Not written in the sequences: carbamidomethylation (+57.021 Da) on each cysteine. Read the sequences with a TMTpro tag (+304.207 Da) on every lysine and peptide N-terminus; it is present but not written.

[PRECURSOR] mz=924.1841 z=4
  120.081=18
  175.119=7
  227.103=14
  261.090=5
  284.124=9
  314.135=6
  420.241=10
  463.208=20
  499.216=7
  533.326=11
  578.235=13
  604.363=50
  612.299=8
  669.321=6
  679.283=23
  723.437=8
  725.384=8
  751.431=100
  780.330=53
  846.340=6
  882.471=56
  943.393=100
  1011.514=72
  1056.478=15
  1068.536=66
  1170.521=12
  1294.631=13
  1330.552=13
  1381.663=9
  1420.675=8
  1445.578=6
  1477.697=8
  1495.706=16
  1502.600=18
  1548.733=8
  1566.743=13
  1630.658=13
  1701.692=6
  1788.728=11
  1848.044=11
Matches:
1. DLAFMEGPESGGAILISAGAGDCNIYTTDCQR [0.99]
PTMs: only the fixed ones
Calculated mass: 3692.7081 Da
Precursor mass error: -0.2 ppm
Cleavages seen: 25 of 31
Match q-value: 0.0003
Taxon: Rattus norvegicus
Neutral mass: 3692.707 Da
Order not fixed by the main ion series: P8-E9, G19-A20, C30-Q31
Identified fragments: 175.119 = y1; 463.208 = y3; 578.235 = y4; 679.283 = y5; 780.330 = y6; 943.393 = y7; 1056.478 = y8; 1170.521 = y9; 1330.552 = y10; 1445.578 = y11; 1502.600 = y12; 1630.658 = y14; 1701.692 = y15; 1788.728 = y16; 420.241 = b1; 533.326 = b2; 604.363 = b3; 751.431 = b4; 882.471 = b5; 1011.514 = b6; 1068.536 = b7; 1294.631 = b9; 1381.663 = b10; 1495.706 = b12; 1566.743 = b13; 1420.675 = b11-H2O; 1477.697 = b12-H2O; 1548.733 = b13-H2O; 723.437 = a4; 227.103 = int. PE; 261.090 = int. ME; 284.124 = int. EGP; 314.135 = int. PES; 499.216 = int. PESGGA; 120.081 = imm F

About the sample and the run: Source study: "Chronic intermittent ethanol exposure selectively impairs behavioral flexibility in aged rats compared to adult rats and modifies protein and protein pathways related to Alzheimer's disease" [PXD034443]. Origin (species): Rattus norvegicus. The sample: material: hippocampus; time: young adult (8 weeks old at start); tmt mix: ethanol gavage and water gavage rats; fraction: 19. Enzymatic digestion was performed using trypsin. These spectra were measured on Q Exactive HF.